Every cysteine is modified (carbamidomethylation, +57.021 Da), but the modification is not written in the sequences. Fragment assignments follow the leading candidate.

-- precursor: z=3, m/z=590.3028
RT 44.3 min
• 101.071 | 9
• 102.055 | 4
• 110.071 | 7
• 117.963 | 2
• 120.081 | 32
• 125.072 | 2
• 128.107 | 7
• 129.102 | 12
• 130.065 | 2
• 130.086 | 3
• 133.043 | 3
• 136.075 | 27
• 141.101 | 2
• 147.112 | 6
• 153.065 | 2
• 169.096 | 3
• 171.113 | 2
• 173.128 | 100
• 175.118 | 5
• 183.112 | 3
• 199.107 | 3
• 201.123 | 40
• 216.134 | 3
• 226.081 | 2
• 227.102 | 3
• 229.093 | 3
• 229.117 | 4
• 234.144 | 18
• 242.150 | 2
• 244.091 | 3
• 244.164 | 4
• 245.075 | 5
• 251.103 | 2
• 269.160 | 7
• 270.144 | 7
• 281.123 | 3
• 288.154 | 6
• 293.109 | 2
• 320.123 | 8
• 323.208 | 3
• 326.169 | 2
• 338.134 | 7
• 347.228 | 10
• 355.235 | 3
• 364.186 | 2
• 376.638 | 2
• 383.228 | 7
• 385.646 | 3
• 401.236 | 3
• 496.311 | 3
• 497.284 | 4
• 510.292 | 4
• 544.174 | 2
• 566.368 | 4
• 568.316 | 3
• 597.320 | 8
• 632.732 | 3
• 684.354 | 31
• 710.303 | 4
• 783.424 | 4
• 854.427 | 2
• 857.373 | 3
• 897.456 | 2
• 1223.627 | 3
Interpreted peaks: y1 +K = 147.112 | y2 +S = 234.144 | y3 +L = 347.228 | y4 +Y = 510.292 | y5 +S = 597.320 | y6 +S = 684.354 | y7 +V = 783.424 | y8 +N = 897.456 | b2 +TV = 201.123 | b3 +S = 288.154 | b4 +L = 401.236 | y1-H2O = 129.102 | y1-NH3 = 130.086 | y2-H2O = 216.134 | b2-H2O = 183.112 | b3-H2O = 270.144 | b4-H2O = 383.228 | b5-H2O = 496.311 | b8-H2O = 854.427 | a2 = 173.128 | EN-H2O internal = 226.081 | NN internal = 229.093 | LD internal = 229.117 | EN internal = 244.091 | DE internal = 245.075 | SY internal = 251.103 | SSY-H2O internal = 320.123 | SSY internal = 338.134 | SYL internal = 364.186 | imm E = 102.055 | imm Y = 136.075
Plausible peptides:
1. TVSLLDENNVSSYLSK	0.99
PTMs: none | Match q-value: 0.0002 | Taxon: Homo sapiens | Precursor neutral mass: 1767.887 Da | Order not fixed by the main ion series: T1-V2, L5-N8

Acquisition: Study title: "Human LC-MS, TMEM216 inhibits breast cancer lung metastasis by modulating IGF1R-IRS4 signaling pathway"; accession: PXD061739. Sample from Homo sapiens. Recorded for this sample: strain: 293FT; material: cells; genotype: Flag-TMEM216 expression; treatment: Flag pull-down, bait TMEM216; extract: anti-Flag affinity eluate, SDS-PAGE gel band. Proteins were proteolysed with trypsin. Mass spectrometer Q Exactive, fragmentation HCD.